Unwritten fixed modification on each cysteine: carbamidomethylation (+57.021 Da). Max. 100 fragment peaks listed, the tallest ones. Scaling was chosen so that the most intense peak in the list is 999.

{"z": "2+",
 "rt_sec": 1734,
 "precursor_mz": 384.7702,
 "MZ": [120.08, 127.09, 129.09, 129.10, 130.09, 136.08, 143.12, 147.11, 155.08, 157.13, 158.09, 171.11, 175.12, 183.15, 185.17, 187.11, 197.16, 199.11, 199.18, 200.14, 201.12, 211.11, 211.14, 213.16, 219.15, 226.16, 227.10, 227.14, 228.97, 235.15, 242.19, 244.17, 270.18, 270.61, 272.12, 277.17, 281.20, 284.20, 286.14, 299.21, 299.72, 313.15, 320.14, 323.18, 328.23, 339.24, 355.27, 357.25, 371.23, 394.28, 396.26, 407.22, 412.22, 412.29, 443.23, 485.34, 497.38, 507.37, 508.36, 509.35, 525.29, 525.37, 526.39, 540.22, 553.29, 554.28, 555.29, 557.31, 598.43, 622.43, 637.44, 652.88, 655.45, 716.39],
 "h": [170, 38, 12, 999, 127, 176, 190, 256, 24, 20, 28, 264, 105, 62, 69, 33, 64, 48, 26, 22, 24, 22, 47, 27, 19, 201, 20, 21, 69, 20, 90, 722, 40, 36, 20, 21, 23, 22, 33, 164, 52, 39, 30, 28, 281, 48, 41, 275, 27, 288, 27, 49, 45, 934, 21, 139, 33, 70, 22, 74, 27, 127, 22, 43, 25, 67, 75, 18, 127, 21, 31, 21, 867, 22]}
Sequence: IGIKLPK - near certain, 99%
Formula: C37H69N9O8 | Calculated mass: 767.5269 Da | Intensity explained: 77% | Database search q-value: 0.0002 | Precursor neutral mass: 767.526 Da
Labelled peaks: {"147.11": "y1", "244.17": "y2", "357.25": "y3", "485.34": "y4", "598.43": "y5", "299.72": "y5²⁺", "655.45": "y6", "328.23": "y6²⁺", "171.11": "b2", "284.20": "b3", "412.29": "b4", "525.37": "b5", "622.43": "b6", "129.10": "y1-H2O", "130.09": "y1-NH3", "226.16": "y2-H2O", "227.14": "y2-NH3", "339.24": "y3-H2O", "394.28": "b4-H2O", "507.37": "b5-H2O", "143.12": "a2", "497.38": "a5", "183.15": "int. LP-CO", "211.14": "int. LP", "242.19": "int. IK", "299.21": "int. GIK", "355.27": "int. IKL"}

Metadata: The sample: organism: Metallosphaera javensis; material: whole cells; treatment: none (host monoculture). Digestion: trypsin. Acquisition details: instrument Orbitrap Exploris 480, fragmentation HCD.